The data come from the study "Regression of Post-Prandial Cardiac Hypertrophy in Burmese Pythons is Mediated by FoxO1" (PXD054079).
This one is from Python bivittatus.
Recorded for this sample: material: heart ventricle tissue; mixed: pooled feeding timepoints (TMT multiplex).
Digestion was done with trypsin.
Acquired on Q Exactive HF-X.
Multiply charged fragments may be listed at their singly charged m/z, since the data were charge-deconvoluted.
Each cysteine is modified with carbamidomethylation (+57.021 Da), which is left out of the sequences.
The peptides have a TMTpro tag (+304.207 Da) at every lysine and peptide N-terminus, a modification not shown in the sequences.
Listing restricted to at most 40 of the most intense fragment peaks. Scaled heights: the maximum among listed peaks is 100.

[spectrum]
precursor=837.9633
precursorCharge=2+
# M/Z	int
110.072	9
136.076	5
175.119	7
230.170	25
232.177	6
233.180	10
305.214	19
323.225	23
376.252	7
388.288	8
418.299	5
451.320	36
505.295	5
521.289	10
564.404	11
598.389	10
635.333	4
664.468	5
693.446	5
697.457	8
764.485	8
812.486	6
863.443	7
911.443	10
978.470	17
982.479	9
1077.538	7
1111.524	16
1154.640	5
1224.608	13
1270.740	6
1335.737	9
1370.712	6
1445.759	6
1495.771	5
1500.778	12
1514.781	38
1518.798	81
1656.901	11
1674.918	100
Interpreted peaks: {"451.320": "y1 +K", "564.404": "y2 +L", "693.446": "y3 +E", "764.485": "y4 +A", "1154.640": "y7 +NFE", "521.289": "b2 +TD", "635.333": "b3 +N", "911.443": "b5 +FE", "982.479": "b6 +A", "1111.524": "b7 +E", "1224.608": "b8 +L", "1674.918": "precursor", "305.214": "cleaved tag"}
Shortlist:
1. TDNFEAELK: almost certain, 99%
Formula: C62[13C]14H121N13[15N]4O24 | Monoisotopic mass: 1673.9121 Da | Error: -0.1 ppm | From protein: Golgin subfamily B member 1-like (LOC103068168, A0A9F5J1U6) | Protein's organism: Python bivittatus | Order taken from the database: T1-D2, F4-E5